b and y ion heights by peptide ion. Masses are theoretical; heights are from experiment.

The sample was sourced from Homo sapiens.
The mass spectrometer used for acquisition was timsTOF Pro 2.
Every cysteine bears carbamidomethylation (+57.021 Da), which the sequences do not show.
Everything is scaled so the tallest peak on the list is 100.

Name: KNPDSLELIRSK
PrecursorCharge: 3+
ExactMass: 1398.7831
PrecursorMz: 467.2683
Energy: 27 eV
mz_array: [473.290, 542.257, 616.414, 627.346, 745.457, 858.541, 945.573]
intensity_array: [100, 60, 67, 61, 39, 48, 59]
label: ["y8^2+", "b5", "y5", "b11^2+", "y6", "y7", "y8"]

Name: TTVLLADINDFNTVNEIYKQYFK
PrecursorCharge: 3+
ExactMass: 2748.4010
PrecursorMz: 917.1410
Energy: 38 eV
mz_array: [302.171, 415.255, 457.245, 528.339, 585.303, 714.403, 847.433, 961.968, 1018.510, 1076.023, 1111.542, 1168.084, 1224.626, 1274.160, 1317.668, 1331.699, 1432.747]
intensity_array: [4, 57, 33, 100, 24, 67, 21, 53, 26, 36, 71, 46, 42, 25, 34, 21, 9]
label: ["b3", "b4", "y3", "b5", "y4", "b7", "y13^2+", "y15^2+", "y16^2+", "y17^2+", "y18^2+", "y19^2+", "y20^2+", "y21^2+", "b12", "y10", "y11"]

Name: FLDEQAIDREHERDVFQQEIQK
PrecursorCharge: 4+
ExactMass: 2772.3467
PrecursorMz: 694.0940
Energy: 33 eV
mz_array: [376.187, 388.255, 517.298, 633.288, 645.357, 677.823, 704.325, 710.365, 773.415, 817.409, 921.466, 1019.552, 1065.006, 1129.035, 1193.557]
intensity_array: [53, 65, 59, 59, 52, 64, 84, 100, 68, 56, 78, 22, 60, 47, 73]
label: ["b3", "y3", "y4", "b5", "y5", "b11^2+", "b6", "y11^2+", "y6", "b7", "y14^2+", "y8", "b17^2+", "b18^2+", "b19^2+"]

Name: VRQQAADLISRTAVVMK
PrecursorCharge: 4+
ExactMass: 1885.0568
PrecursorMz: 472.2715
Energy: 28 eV
mz_array: [278.153, 384.235, 512.294, 559.342, 583.331, 616.855, 652.374, 654.368, 687.892, 705.894, 755.428, 769.395]
intensity_array: [43, 86, 71, 83, 98, 50, 100, 92, 7, 77, 93, 65]
label: ["y2", "b3", "b4", "y10^2+", "b5", "y11^2+", "y12^2+", "b6", "y13^2+", "b13^2+", "b14^2+", "b7"]

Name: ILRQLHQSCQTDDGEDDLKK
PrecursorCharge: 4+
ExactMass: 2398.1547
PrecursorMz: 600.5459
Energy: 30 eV
mz_array: [275.208, 309.676, 381.243, 383.277, 388.292, 402.709, 445.272, 460.222, 488.788, 503.319, 511.335, 517.735, 568.259, 568.803, 618.346, 624.419, 632.833, 683.356, 740.870, 747.388, 755.820, 761.478, 798.383, 804.410, 826.894, 889.537, 919.437, 948.929, 976.569, 1006.442, 1034.464, 1062.984, 1135.511, 1136.599, 1263.570]
intensity_array: [37, 43, 23, 22, 17, 62, 43, 44, 30, 70, 31, 33, 55, 78, 88, 20, 100, 100, 35, 63, 30, 84, 41, 29, 32, 19, 68, 31, 23, 37, 29, 39, 36, 39, 35]
label: ["y2", "y5^2+", "b6^2+", "b3", "y3", "y7^2+", "b7^2+", "y8^2+", "b8^2+", "y4", "b4", "y9^2+", "y10^2+", "b9^2+", "y5", "b5", "b10^2+", "b11^2+", "b12^2+", "y6", "y13^2+", "b6", "b13^2+", "y7", "b14^2+", "b7", "y8", "b16^2+", "b8", "b17^2+", "y9", "b18^2+", "y10", "b9", "y11"]

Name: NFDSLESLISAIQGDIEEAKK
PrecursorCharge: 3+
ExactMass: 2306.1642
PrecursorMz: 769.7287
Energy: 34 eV
mz_array: [262.119, 275.208, 346.245, 377.146, 445.235, 464.178, 475.287, 509.264, 565.806, 577.262, 601.325, 604.330, 644.841, 701.383, 706.304, 717.414, 757.925, 793.336, 801.441, 832.441, 865.962, 889.463, 906.420, 922.504, 966.020, 1017.521, 1019.504, 1023.534, 1097.068, 1130.605, 1201.642, 1288.674, 1290.658, 1401.758, 1418.716, 1514.842]
intensity_array: [16, 34, 6, 34, 41, 59, 25, 72, 50, 20, 29, 42, 52, 24, 26, 19, 31, 37, 54, 21, 56, 38, 18, 37, 49, 44, 20, 100, 43, 10, 30, 30, 25, 16, 41, 8]
label: ["b2", "y2", "y3", "b3", "y8^2+", "b4", "y4", "y9^2+", "y10^2+", "b5", "y11^2+", "y5", "y12^2+", "y13^2+", "b6", "y6", "y14^2+", "b7", "y15^2+", "y7", "y16^2+", "y8", "b8", "y17^2+", "y18^2+", "y9", "b9", "y19^2+", "y20^2+", "y10", "y11", "y12", "b12", "y13", "b13", "y14"]

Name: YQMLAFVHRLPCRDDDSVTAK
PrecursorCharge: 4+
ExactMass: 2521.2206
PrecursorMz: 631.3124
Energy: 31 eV
mz_array: [292.129, 423.170, 536.254, 620.325, 632.285, 735.352, 894.445, 958.476]
intensity_array: [66, 47, 19, 7, 84, 93, 100, 35]
label: ["b2", "b3", "b4", "y6", "y11^2+", "y7", "b14^2+", "y16^2+"]